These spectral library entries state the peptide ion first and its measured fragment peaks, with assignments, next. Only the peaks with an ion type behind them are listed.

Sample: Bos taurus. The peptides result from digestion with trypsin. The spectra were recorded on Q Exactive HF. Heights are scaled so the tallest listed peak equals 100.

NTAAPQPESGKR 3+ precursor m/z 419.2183
87.055 9 a1
101.071 11 imm Q
102.055 5 imm E
112.087 5 imm R-NH3
158.092 9 y1-NH3
175.119 100 y1
188.103 14 a2
199.070 7 b2-NH3
216.097 15 b2
269.121 4 b3-H2O
337.182 7 y6(2+)
340.160 15 b4-H2O
358.171 5 b4
392.700 5 y7-NH3(2+)
447.267 9 y4
449.740 27 y8(2+)
485.256 8 y9(2+)
576.301 6 y5
673.361 54 y6
Certainty: 99%

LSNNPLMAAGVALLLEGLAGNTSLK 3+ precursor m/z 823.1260
171.114 10 internal VA
173.127 19 a2
185.130 9 internal AL
199.181 12 internal LL-CO
201.124 23 b2
227.176 19 internal LL
243.134 20 internal LE
260.196 14 y2
300.155 15 internal LEG
347.227 15 y3
448.276 16 y4
562.316 15 y5
619.341 95 y6
690.371 56 y7
803.459 30 y8
860.486 100 y9
912.452 15 b9
969.481 29 b10
989.518 51 y10
1068.540 14 b11
1102.607 38 y11
1139.585 51 b12
1252.664 32 b13
Certainty: 99%

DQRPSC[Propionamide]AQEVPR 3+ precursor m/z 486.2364
175.119 100 y1
272.172 55 y2
350.192 53 y6(2+)
371.239 45 y3
500.284 79 y4
607.311 38 y10(2+)
611.319 48 y5-NH3
628.342 94 y5
699.381 55 y6
Certainty: 99%

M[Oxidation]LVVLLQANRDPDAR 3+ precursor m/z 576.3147
175.118 9 y1
197.128 7 b2-CH4SO
233.132 52 a2
242.150 3 internal LQ
246.156 100 y2
261.127 25 b2
296.198 9 b3-CH4SO
360.194 31 b3
458.235 40 y4
554.979 5 p-CH4SO(3+)
555.314 6 p-CH4SO(3+)+i
578.295 8 y10(2+)
634.839 20 y11(2+)
684.372 40 y12(2+)
733.907 37 y13(2+)
790.444 8 y14(2+)
Certainty: 99%

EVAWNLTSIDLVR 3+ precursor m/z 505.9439
159.092 49 imm W
175.118 34 y1
201.123 53 a2
211.108 24 b2-H2O
229.118 44 b2
258.124 26 internal AW
301.130 24 internal WN
372.167 42 internal AWN
387.270 37 y3
502.297 82 y4
615.385 37 y5
702.416 100 y6
803.460 64 y7
Certainty: 99%